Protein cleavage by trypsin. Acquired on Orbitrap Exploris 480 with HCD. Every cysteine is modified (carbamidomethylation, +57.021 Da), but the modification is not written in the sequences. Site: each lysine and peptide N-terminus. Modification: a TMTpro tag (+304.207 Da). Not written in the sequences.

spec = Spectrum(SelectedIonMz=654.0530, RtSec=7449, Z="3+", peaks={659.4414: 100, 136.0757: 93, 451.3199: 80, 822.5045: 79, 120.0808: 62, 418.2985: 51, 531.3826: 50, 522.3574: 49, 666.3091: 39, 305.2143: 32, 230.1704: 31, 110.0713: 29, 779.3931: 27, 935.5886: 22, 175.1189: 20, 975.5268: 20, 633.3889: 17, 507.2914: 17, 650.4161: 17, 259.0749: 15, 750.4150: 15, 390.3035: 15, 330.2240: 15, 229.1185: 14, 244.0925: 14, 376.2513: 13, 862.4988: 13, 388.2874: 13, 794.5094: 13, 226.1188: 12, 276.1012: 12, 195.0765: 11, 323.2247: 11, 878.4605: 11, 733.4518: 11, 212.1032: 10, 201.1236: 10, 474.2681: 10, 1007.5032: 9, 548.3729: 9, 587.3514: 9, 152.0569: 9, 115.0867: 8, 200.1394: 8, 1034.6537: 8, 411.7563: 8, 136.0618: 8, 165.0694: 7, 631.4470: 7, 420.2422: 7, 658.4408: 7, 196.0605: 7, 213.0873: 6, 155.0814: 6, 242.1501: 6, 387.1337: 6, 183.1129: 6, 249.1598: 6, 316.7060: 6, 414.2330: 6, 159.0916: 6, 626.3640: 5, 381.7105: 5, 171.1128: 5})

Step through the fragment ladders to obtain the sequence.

Charge 3+ and m/z 654.0530 put the neutral mass of the precursor at 1959.137 Da.

The y ions, taken from the C-terminus, build up from water plus a proton (19.018):
y1 451.3199: +432.3021 = K(+304.21)
y2 522.3574: +71.0375 = A
y3 650.4161: +128.0587 = Q
Step from the final y ion to the whole peptide (MH+): 1309.73 = an unresolved gap

Beginning at a proton (1.007), read the b ions from the N-terminus:
b1 418.2985: +417.2912 = L/I with the terminal +304.21
b2 531.3826: +113.0841 = L/I
b3 659.4414: +128.0588 = Q
b4 822.5045: +163.0631 = Y
b5 935.5886: +113.0841 = L/I
b6 1034.6537: +99.0651 = V

From b 1034.6537, y 650.4161 and the neutral mass: 276.08 = perhaps E + M(+15.99) (order unknown)

From these steps alone: LLQYLV[276.08]QAK. Read L as L or I.

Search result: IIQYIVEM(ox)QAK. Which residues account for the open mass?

The gap of 276.08 is EM(ox), calculated 276.078.
The peptide's calculated mass is 1959.136 Da.

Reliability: 0.99
What each peak is:
  451.3199 y1
  522.3574 y2
  650.4161 y3
  418.2985 b1
  531.3826 b2
  659.4414 b3
  822.5045 b4
  935.5886 b5
  1034.6537 b6
  633.3889 y3-NH3
  733.4518 y4-CH4SO
  862.4988 y5-CH4SO
  390.3035 a1
  631.4470 a3
  794.5094 a4
  201.1236 internal VE-CO
  229.1185 internal VE
  242.1501 internal IQ
  276.1012 internal M(ox)Q
  136.0757 immonium Y
  305.2143 intact tag
Probable second peptide in the scan: DMDLVEVNEAFAPQYLAVER/4 at m/z 654.09, with y1 175.1189, y4 474.2681, y5 587.3514, b3 666.3091, y6 750.4150, b4 779.3931, b5 878.4605, y8 975.5268, b6 1007.5032